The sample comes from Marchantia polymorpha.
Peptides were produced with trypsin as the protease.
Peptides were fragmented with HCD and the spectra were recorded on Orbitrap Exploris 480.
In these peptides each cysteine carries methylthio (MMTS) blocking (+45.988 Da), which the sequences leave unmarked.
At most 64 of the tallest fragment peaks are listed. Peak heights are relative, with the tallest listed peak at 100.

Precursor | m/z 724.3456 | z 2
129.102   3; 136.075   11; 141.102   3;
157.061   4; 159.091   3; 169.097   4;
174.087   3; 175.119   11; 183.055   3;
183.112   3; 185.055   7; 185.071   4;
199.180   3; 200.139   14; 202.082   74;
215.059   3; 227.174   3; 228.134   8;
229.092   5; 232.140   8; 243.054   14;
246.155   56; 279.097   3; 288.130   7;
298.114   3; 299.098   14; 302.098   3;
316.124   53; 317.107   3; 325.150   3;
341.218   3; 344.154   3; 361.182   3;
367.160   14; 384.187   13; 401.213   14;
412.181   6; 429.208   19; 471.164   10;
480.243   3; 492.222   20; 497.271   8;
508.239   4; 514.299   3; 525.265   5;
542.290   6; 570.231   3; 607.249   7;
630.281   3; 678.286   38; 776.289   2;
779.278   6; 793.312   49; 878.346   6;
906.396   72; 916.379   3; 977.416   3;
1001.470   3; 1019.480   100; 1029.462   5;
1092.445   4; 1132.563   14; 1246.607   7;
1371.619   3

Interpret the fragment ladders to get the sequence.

The neutral mass calculated from the precursor m/z 724.3456 and charge 2+ is 1446.677 Da.

In the y series, reading runs from the C-terminus and begins at water plus a proton (19.018):
y1 175.119: +156.101 = R
y2 246.155: +71.036 = A
y3 361.182: +115.027 = D
y4 492.222: +131.040 = M
y5 607.249: +115.027 = D
y6 678.286: +71.037 = A
y7 793.312: +115.026 = D
y8 906.396: +113.084 = L/I
y9 1019.480: +113.084 = L/I
y10 1132.563: +113.083 = L/I
y11 1246.607: +114.044 = N
Gap from the last y ion to MH+: 201.08 = a gap that could be N + S

Start at 1.007 (a proton) and follow the b series from the N-terminus:
b2 202.082: +201.075 = a gap that could be N + S
b3 316.124: +114.042 = N
b4 429.208: +113.084 = L/I
b5 542.290: +113.082 = L/I

From these steps alone: <gap 201.075>NLLLDADMDAR. I and L are not distinguished.

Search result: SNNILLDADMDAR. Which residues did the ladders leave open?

201.075 = SN (calculated 201.075)
Calculated mass 1446.677 Da; observed 1446.677 Da.

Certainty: almost certain, 99%
Peak labels: 174.087 [a2]; 175.119 [y1]; 185.055 [b2-NH3]; 199.180 [int IL-CO]; 200.139 [int NI-CO]; 202.082 [b2]; 227.174 [int IL]; 228.134 [int NI]; 229.092 [int NN]; 246.155 [y2]; 288.130 [a3]; 298.114 [b3-H2O]; 299.098 [b3-NH3]; 302.098 [int DAD]; 316.124 [b3]; 341.218 [int NIL]; 344.154 [y3-NH3]; 361.182 [y3]; 401.213 [a4]; 412.181 [b4-NH3]; 429.208 [b4]; 492.222 [y4]; 514.299 [a5]; 525.265 [b5-NH3]; 542.290 [b5]; 607.249 [y5]; 678.286 [y6]; 776.289 [y7-NH3]; 793.312 [y7]; 906.396 [y8]; 1001.470 [y9-H2O]; 1019.480 [y9]; 1132.563 [y10]; 1246.607 [y11]